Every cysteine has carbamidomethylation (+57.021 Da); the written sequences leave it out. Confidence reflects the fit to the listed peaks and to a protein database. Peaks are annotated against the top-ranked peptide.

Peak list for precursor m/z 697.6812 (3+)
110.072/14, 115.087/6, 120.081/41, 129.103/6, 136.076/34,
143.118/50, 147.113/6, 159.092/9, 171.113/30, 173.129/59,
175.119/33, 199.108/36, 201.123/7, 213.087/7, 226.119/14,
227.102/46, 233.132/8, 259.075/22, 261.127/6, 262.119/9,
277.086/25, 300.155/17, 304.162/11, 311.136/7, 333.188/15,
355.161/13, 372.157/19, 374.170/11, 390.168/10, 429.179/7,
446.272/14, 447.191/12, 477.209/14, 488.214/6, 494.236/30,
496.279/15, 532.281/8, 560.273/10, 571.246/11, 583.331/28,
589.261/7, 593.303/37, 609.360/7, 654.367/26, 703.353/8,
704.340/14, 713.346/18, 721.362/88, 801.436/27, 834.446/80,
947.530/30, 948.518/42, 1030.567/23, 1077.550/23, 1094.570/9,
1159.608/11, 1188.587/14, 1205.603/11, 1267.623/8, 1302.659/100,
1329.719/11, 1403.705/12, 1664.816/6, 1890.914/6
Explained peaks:
  110.072 imm. H
  120.081 imm. F
  173.129 a_2
  175.119 y_1
  201.123 b_2
  333.188 y_3
  355.161 int(PQE)
  374.170 int(PEF)
  446.272 y_4
  488.214 int(PEFN)
  583.331 y_5
  589.261 int(PEFNT)
  654.367 y_6
  801.436 y_7
  1077.550 y_9
  1188.587 y_10-NH3
  1205.603 y_10
  1302.659 y_11
  1403.705 y_12
  1664.816 y_14
  1890.914 y_16
Candidate: SIPEFNTPQEFFAHLASR (prob. 99%)
PTMs: none
Chemical formula: C96H139N25O28
Theoretical neutral mass: 2090.0221 Da
Precursor mass error: -0.2 ppm
Share of listed intensity explained: 35%
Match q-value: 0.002
Species: Spodoptera frugiperda
Measured neutral mass: 2090.022 Da
Order not shown by the fragments: S1-I2, P3-E4, F5-N6, E10-F11, A16-S17

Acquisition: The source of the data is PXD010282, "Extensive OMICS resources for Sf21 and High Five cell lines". Organisms in this study: Spodoptera frugiperda and Trichoplusia ni. Sample conditions: strain: Sf21; material: cells; extract: tryptic peptides, high pH reversed-phase prefractionated; method: MaxQuant Andromeda peak list, HCD FTMS. The proteins were cleaved with trypsin. Multiply charged fragments may be listed at their singly charged m/z, since the data were charge-deconvoluted.